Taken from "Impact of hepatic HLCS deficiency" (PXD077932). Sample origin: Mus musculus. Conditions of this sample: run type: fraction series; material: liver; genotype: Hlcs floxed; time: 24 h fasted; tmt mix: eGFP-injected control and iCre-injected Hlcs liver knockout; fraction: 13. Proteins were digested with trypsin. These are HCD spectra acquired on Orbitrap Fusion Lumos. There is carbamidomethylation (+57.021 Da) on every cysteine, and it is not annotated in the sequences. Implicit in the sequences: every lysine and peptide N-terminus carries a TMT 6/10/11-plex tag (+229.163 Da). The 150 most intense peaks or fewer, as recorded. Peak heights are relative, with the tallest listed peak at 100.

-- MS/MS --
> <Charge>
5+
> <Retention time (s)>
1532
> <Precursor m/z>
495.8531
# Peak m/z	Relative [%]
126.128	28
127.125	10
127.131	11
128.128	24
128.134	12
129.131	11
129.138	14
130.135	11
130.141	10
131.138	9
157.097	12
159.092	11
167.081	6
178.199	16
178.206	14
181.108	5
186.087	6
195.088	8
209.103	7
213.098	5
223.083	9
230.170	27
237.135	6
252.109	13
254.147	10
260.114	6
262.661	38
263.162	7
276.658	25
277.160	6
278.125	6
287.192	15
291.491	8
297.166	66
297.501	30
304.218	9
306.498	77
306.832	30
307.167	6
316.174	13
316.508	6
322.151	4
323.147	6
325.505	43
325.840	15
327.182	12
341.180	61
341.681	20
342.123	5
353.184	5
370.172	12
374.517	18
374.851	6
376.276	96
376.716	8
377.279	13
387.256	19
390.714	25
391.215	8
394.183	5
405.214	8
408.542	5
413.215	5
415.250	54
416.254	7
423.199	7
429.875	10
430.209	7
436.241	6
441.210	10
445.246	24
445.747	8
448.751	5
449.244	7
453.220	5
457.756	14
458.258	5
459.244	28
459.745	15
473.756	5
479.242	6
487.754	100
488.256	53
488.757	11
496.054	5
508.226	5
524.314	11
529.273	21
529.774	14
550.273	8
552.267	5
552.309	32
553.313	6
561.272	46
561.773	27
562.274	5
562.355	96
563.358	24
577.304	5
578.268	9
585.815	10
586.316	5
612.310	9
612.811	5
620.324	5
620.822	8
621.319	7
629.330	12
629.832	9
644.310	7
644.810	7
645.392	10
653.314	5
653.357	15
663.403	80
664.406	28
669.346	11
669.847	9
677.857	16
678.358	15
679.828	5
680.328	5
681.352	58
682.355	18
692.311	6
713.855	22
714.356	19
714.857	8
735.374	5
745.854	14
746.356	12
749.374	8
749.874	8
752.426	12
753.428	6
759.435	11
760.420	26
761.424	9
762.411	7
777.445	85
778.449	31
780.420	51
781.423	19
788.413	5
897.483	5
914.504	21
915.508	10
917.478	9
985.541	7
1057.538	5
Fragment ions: reporter = 126.128, reporter = 127.125, reporter = 127.131, reporter = 128.128, reporter = 128.134, reporter = 129.131, reporter = 129.138, reporter = 130.135, reporter = 130.141, reporter = 131.138, Imm-W = 159.092, internal AH-CO = 181.108, internal AN = 186.087, internal HG = 195.088, internal AH = 209.103, tag ion = 230.170, internal VH = 237.135, internal HN = 252.109, b3++ = 276.658, b3++ isotope = 277.160, b1+ = 287.192, b6+++ = 306.498, b6+++ isotope = 306.832, b6+++ 2nd isotope = 307.167, internal NAH = 323.147, b7+++ = 325.505, b7+++ isotope = 325.840, b4++ = 341.180, b4++ isotope = 341.681, internal HGM[Oxidation] = 342.123, internal PSAN = 370.172, b8+++ = 374.517, b8+++ isotope = 374.851, y1+ = 376.276, y1+ isotope = 377.279, a2+ = 387.256, b5++ = 390.714, b5++ isotope = 391.215, internal ANAH = 394.183, b2+ = 415.250, b2+ isotope = 416.254, internal EVHG = 423.199, internal PSANA = 441.210, y5-H2O++ = 448.751, y5-NH3++ = 449.244, y5++ = 457.756, y5++ isotope = 458.258, b6++ = 459.244, b6++ isotope = 459.745, b7-NH3++ = 479.242, b7++ = 487.754, b7++ isotope = 488.256, b7++ 2nd isotope = 488.757, a3+ = 524.314, b8-H2O++ = 552.267, b3+ = 552.309, b3+ isotope = 553.313, b8++ = 561.272, b8++ isotope = 561.773, b8++ 2nd isotope = 562.274, y2+ = 562.355, y2+ isotope = 563.358, y8-NH3++ = 577.304, internal PSANAH = 578.268, y8++ = 585.815, y8++ isotope = 586.316, y9-H2O++ = 620.324, y9-NH3++ = 620.822, y9-NH3++ isotope = 621.319, y9++ = 629.330, y9++ isotope = 629.832, b10-H2O++ = 644.310, b10-H2O++ isotope = 644.810, y3-H2O+ = 645.392, b10++ = 653.314, a4+ = 653.357, y3+ = 663.403, y3+ isotope = 664.406, y10-NH3++ = 669.346, y10-NH3++ isotope = 669.847, y10++ = 677.857, y10++ isotope = 678.358, b11-H2O++ = 679.828, b11-H2O++ isotope = 680.328, b4+ = 681.352, b4+ isotope = 682.355, b12++ = 745.854, b12++ isotope = 746.356, a5+ = 752.426, a5+ isotope = 753.428, y4-H2O+ = 759.435, y4-NH3+ = 760.420, y4-NH3+ isotope = 761.424, b5-H2O+ = 762.411, y4+ = 777.445, y4+ isotope = 778.449, b5+ = 780.420, b5+ isotope = 781.423, y5-NH3+ = 897.483, y5+ = 914.504, y5+ isotope = 915.508, b6+ = 917.478, y6+ = 985.541, b8-CH4SO+ = 1057.538
Best match: GQHEVHGM[Oxidation]PSANAHNTWK
Certainty: very high
PTMs: oxidation on M8 | Elemental formula: C101[13C]8H165N31[15N]2O31S | Calculated mass: 2474.2279 Da | Bonds covered: 16 of 17 | Protein: Stromal cell-derived factor 2-like protein 1 (Sdf2l1, Q9ESP1) | Position in protein: 184-201